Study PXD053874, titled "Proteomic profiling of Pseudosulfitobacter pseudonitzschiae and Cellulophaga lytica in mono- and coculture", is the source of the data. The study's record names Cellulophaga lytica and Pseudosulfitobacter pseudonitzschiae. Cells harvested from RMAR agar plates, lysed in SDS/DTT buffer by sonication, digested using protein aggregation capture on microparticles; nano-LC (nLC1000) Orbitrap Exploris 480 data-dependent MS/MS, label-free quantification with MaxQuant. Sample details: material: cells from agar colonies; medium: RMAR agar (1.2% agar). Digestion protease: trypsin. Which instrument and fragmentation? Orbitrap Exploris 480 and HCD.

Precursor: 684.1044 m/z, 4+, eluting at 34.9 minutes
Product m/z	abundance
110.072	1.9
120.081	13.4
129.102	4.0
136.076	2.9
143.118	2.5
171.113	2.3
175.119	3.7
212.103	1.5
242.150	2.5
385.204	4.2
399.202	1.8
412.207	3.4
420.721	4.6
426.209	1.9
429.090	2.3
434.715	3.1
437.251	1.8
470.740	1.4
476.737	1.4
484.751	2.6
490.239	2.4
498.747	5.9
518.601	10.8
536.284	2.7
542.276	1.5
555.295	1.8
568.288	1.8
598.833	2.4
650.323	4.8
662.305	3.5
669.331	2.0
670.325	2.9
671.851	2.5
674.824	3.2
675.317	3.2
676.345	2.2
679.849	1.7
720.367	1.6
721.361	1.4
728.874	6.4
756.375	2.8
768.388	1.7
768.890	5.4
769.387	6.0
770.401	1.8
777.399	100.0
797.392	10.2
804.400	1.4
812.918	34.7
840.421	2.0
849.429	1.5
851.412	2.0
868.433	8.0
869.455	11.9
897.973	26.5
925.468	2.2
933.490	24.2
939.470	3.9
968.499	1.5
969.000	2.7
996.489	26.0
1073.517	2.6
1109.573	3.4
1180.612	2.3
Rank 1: GVEHLNFAAGLAPNLRGPYSTMYVR (almost certain, 99%)
Theoretical neutral mass: 2732.3857 Da
Backbone bonds with an ion: 17 of 24
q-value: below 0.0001
Source protein: methylmalonyl-CoA mutase (Celly_0246, F0RH43)
Protein's organism: Cellulophaga lytica
Observed mass: 2732.388 Da
Stretches of unproven order: G1-H4, L15-R16, G17-Y19, Y23-V24
Assigned peaks: imm H = 110.07; imm F = 120.08; a2 = 129.10; imm Y = 136.08; internal GL-CO = 143.12; internal GL = 171.11; y1 = 175.12; b4++ = 212.10; internal AGL = 242.15; b7++ = 399.20; b8-NH3++ = 426.21; b8++ = 434.72; y3 = 437.25; b10-NH3++ = 490.24; b10++ = 498.75; y13+++ = 518.60; b5 = 536.28; y14+++ = 542.28; b11++ = 555.30; y4 = 568.29; b6 = 650.32; y5 = 669.33; y11++ = 671.85; p-NH3++++ = 679.85; y12-NH3++ = 720.37; y12++ = 728.87; y6 = 756.38; y13-H2O++ = 768.39; y13-NH3++ = 768.89; y13-NH3++ isotope = 769.39; y13++ = 777.40; b7 = 797.39; y14-NH3++ = 804.40; y14++ = 812.92; b8-NH3 = 851.41; b8 = 868.43; y15++ = 869.46; y16++ = 897.97; y17++ = 933.49; b9 = 939.47; a10 = 968.50; y18++ = 969.00; b10 = 996.49; y9 = 1073.52; b11 = 1109.57; b12 = 1180.61